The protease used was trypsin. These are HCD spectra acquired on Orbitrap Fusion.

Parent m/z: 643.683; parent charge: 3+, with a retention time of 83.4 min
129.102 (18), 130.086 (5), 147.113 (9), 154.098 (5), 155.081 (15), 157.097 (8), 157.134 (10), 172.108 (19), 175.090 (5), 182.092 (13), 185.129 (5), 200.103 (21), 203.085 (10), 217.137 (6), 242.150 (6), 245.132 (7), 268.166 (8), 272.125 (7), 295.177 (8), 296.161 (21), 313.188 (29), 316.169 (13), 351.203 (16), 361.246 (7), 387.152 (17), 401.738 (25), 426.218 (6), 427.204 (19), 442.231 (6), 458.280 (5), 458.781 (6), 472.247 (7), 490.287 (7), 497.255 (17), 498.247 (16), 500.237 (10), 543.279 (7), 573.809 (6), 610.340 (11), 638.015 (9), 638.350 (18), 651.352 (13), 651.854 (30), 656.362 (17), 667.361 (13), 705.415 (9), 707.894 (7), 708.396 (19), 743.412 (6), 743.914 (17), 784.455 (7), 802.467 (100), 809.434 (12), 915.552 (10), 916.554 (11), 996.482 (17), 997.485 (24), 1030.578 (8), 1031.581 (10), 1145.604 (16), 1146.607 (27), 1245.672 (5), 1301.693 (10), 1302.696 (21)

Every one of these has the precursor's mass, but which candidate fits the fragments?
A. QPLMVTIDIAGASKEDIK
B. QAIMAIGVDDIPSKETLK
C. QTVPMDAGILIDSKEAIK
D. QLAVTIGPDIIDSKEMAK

QAIMAIGVDDIPSKETLK, candidate B. Matched b and y ions per candidate: 4 for A, 16 for B, 1 for C and 3 for D.

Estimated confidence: high
Ions assigned: 129.102 y1-H2O; 130.086 y1-NH3; 147.113 y1; 157.097 int. GV; 157.134 int. AI-CO; 172.108 a2; 175.090 int. MA-CO; 182.092 b2-H2O; 185.129 int. AI; 200.103 b2; 203.085 int. MA; 217.137 int. IM-CO; 242.150 int. AIG; 245.132 int. IM; 272.125 int. GVD; 295.177 b3-H2O; 296.161 b3-NH3; 313.188 b3; 316.169 int. AIM; 361.246 y3; 387.152 int. GVDD; 401.738 y7++; 426.218 b4-H2O; 427.204 b4-NH3; 442.231 int. PSKE; 458.280 y8++; 458.781 y8++ isotope; 490.287 y4; 497.255 b5-H2O; 543.279 int. PSKET; 610.340 b6-H2O; 638.015 parent-NH3+++; 638.350 parent-NH3+++ isotope; 651.352 y12++; 656.362 int. PSKETL; 667.361 b7-H2O; 705.415 y6; 707.894 y13++; 743.412 y14++; 784.455 y7-H2O; 802.467 y7; 915.552 y8; 916.554 y8 isotope; 996.482 b10-H2O; 1030.578 y9; 1145.604 y10; 1301.693 y12